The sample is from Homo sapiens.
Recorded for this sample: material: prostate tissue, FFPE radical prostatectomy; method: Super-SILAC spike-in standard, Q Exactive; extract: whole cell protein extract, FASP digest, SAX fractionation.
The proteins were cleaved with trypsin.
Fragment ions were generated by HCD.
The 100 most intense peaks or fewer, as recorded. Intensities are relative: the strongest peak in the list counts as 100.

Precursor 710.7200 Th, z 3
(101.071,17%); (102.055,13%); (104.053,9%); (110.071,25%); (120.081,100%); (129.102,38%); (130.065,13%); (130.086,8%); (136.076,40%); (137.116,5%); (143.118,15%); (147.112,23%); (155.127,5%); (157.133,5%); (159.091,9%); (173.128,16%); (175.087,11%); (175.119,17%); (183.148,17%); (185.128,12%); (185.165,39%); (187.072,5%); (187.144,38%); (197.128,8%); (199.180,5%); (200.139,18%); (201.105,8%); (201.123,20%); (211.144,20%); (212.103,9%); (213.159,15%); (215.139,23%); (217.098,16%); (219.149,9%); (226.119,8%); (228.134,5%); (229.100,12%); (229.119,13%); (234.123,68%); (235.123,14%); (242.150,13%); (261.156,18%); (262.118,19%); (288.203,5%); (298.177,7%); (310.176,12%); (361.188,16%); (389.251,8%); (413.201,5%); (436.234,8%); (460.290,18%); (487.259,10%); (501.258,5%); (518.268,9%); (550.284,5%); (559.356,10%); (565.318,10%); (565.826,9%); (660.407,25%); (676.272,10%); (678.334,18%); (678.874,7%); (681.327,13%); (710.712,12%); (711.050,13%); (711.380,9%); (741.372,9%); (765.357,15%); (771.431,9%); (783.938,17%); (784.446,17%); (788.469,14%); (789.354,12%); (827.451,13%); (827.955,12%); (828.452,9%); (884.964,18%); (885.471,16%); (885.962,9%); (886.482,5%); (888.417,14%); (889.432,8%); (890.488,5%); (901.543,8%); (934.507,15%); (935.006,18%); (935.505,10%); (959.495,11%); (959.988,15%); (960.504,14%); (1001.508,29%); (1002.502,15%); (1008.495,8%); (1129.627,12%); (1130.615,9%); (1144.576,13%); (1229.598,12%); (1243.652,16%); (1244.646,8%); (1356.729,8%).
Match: VLDFEHFLPMLQTVAKNK (0.99)
Modifications: none
Matched intensity: 34%
Source protein: Myosin light polypeptide 6 (MYL6, P60660)
Location: 64-81
Protein's organism: Homo sapiens
Matched peaks:
mz,ion
120.08,Imm-F
185.17,a2
129.10,y1-H2O
1001.51,b8
110.07,Imm-H
660.41,y6
147.11,y1
261.16,y2
460.29,y4
101.07,Imm-Q
213.16,b2
888.42,b7
788.47,y7
102.06,Imm-E
310.18,b3-H2O
1229.60,b10
1129.63,y10
959.50,y16 2+
565.32,y10 2+
559.36,y5
771.43,y7-NH3
104.05,Imm-M
389.25,y3
130.09,y1-NH3
901.54,y8
501.26,b8 2+